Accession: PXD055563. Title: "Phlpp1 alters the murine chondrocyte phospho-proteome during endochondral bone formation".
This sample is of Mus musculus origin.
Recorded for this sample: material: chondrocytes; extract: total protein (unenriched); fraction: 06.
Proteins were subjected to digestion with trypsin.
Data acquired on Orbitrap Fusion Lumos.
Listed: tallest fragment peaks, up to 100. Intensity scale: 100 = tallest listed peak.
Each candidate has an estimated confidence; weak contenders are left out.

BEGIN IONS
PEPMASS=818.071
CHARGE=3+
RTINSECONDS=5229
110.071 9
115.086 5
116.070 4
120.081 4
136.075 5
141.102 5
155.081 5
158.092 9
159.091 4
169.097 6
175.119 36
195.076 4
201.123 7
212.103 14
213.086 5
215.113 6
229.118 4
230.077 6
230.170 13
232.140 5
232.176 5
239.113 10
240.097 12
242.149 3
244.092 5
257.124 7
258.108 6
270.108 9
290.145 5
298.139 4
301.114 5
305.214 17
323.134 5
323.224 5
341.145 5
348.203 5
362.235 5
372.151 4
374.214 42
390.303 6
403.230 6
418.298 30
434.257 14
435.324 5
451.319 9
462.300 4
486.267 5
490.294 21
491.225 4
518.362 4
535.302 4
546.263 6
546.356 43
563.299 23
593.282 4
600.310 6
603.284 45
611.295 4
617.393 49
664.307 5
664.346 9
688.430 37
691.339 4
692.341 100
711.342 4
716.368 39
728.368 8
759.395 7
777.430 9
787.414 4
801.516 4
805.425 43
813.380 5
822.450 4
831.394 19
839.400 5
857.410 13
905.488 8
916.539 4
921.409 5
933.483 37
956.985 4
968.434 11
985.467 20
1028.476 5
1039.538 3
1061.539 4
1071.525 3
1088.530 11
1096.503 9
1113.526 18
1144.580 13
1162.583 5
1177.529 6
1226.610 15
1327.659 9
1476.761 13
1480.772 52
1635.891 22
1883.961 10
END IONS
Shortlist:
1. (+304.21)-EEELQQTLQQEQNM(+15.99)LDR | near certain, 99%
Molecular formula: C94[13C]7H167N27[15N]2O39S | Calculated mass: 2451.1872 Da | Share of listed intensity explained: 38% | Cleavages seen: 13 of 16 | Protein match: Plectin (Plec, Q9QXS1)
Fragment ions:
y1-NH3: 158.092
y1: 175.119
y2: 290.145
tag ion: 305.214
EQN internal: 372.151
y3: 403.230
b1: 434.257
y4-CH4SO: 486.267
a2: 535.302
b2: 563.299
y5-CH4SO: 600.310
y5: 664.307
a3: 664.346
b3: 692.341
y6-CH4SO: 728.368
a4: 777.430
b4-H2O: 787.414
b4: 805.425
y7-CH4SO: 857.410
a5: 905.488
y7: 921.409
b5: 933.483
y8-CH4SO: 985.467
b6: 1061.539
y9-CH4SO: 1113.526
b7-H2O: 1144.580
b7: 1162.583
y9: 1177.529
y10-CH4SO: 1226.610
y11-CH4SO: 1327.659